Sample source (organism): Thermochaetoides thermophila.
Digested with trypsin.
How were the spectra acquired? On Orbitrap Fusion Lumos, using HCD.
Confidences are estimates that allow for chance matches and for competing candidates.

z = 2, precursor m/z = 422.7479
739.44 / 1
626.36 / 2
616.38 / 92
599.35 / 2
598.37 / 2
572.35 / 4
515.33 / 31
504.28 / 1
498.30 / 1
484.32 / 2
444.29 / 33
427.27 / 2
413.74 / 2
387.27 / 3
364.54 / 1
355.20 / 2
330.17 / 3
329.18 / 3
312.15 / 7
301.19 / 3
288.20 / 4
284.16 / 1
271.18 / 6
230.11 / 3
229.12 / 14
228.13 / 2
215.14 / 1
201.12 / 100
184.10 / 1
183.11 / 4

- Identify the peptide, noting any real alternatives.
  DITAGVLR (prob. 0.99)

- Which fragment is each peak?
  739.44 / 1 [?]
626.36 / 2 [?]
616.38 / 92 [y6]
599.35 / 2 [y6-NH3]
598.37 / 2 [y6-H2O]
572.35 / 4 [?]
515.33 / 31 [y5]
504.28 / 1 [?]
498.30 / 1 [y5-NH3]
484.32 / 2 [?]
444.29 / 33 [y4]
427.27 / 2 [y4-NH3]
413.74 / 2 [parent-H2O 2+]
387.27 / 3 [y3]
364.54 / 1 [?]
355.20 / 2 [?]
330.17 / 3 [b3]
329.18 / 3 [int(TAGV)]
312.15 / 7 [b3-H2O]
301.19 / 3 [?]
288.20 / 4 [y2]
284.16 / 1 [?]
271.18 / 6 [y2-NH3]
230.11 / 3 [int(TAG)]
229.12 / 14 [b2]
228.13 / 2 [int(AGV)]
215.14 / 1 [int(IT)]
201.12 / 100 [a2]
184.10 / 1 [?]
183.11 / 4 [?]

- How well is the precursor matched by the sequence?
  Taking 422.7480 as the calculated m/z, the error equals -0.2 ppm.